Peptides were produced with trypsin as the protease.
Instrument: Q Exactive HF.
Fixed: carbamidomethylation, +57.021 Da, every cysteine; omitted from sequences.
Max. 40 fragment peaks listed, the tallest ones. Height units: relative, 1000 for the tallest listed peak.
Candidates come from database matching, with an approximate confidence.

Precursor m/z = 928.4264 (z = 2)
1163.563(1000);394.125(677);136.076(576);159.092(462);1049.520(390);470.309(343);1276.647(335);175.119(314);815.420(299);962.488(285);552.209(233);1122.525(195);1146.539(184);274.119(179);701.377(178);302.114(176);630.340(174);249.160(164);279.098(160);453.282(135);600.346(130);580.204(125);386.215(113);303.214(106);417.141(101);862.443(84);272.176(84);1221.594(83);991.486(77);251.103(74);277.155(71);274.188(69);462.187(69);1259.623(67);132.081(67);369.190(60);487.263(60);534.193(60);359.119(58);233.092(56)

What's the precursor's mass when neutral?
1854.838 Da, calculated as (m/z − 1.00728) × 2.

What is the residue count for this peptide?
Its length is 15 residues.

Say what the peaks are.
- y1, 175.119
- y2, 274.188
- y4, 470.309
- y5, 630.340
- y6, 701.377
- y7, 815.420
- y8, 962.488
- y9, 1049.520
- y10, 1163.563
- y11, 1276.647
- b2, 279.098
- b3, 394.125
- b4, 580.204
- y4-NH3, 453.282
- y10-NH3, 1146.539
- y11-NH3, 1259.623
- a2, 251.103
- a4, 552.209
- int(DW-CO), 274.119
- int(DW), 302.114
- int(DDW), 417.141
- Y immonium, 136.076
- W immonium, 159.092

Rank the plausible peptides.
YDDWINSFNACPVVR [99%]

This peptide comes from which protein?
Deoxyadenosine/deoxycytidine kinase (dck, A0A0U1MET2), residues 171 to 185; the same sequence is also encoded elsewhere (other genes: 9).

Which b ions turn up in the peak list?
b2, b3 and b4.

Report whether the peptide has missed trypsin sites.
The peptide contains none.

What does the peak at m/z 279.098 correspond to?
The peak at m/z 279.098 is b2: the first 2 residues (YD), charge 1+.